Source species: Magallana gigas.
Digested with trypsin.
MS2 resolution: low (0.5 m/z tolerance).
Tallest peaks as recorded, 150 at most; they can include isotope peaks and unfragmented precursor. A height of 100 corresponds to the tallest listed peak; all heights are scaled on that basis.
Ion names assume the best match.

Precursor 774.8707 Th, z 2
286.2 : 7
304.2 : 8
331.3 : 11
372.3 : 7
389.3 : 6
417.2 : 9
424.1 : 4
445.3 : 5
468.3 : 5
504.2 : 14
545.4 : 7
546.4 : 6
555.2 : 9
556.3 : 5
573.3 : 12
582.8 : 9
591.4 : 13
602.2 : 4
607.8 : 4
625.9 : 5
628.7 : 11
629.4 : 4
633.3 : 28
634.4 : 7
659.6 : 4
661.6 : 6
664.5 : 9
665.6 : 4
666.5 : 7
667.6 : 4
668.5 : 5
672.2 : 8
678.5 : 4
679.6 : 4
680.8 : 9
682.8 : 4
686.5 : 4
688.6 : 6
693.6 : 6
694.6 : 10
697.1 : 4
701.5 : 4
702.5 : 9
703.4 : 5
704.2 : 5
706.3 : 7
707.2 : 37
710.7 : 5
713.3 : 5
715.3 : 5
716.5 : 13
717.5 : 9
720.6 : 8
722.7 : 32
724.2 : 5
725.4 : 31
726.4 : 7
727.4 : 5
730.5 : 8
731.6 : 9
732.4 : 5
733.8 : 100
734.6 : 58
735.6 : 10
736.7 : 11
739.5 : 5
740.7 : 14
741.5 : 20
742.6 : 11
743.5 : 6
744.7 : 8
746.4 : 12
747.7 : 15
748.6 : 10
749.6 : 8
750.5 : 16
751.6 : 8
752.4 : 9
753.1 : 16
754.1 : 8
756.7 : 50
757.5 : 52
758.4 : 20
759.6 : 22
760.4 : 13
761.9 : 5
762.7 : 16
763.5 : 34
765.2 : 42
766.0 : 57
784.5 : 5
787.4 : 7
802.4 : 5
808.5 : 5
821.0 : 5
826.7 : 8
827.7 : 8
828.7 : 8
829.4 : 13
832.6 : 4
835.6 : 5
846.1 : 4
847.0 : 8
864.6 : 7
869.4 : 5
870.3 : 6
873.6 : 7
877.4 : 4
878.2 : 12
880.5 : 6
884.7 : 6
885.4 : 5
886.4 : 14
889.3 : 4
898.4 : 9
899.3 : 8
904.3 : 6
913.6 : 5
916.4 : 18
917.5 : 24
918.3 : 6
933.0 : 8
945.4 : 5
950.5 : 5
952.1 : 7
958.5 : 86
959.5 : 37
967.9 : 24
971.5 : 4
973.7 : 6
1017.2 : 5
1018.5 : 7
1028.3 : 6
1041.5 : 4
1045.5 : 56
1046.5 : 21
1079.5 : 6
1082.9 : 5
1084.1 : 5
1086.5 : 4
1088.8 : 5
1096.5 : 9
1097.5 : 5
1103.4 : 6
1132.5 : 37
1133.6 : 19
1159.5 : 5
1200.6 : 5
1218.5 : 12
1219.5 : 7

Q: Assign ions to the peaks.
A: b(3) 304.2; y(3) 331.3; b(4) 417.2; b(5) 504.2; b(6)-H2O 573.3; b(6) 591.4; y(6) 633.3; y(6) M+1 634.4; y(13)++ 680.8; y(14)++ 731.6; y(7) 746.4; parent-H2O++ 766.0; b(9)-H2O 898.4; b(9) 916.4; y(9) 958.5; y(9) M+1 959.5; y(10) 1045.5; y(10) M+1 1046.5; b(11)-H2O 1086.5; y(11) 1132.5; y(11) M+1 1133.6; b(12)-H2O 1200.6; b(12) 1218.5; b(12) M+1 1219.5

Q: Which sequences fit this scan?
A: STDLSSPDISTNPSK
Confidence: 99%

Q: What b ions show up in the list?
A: b3, b4, b5, b6, b9 and b12.

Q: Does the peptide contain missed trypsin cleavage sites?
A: No.

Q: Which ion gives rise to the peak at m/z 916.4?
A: The m/z 916.4 peak is b(9), meaning the first 9 residues (STDLSSPDI), charge 1+.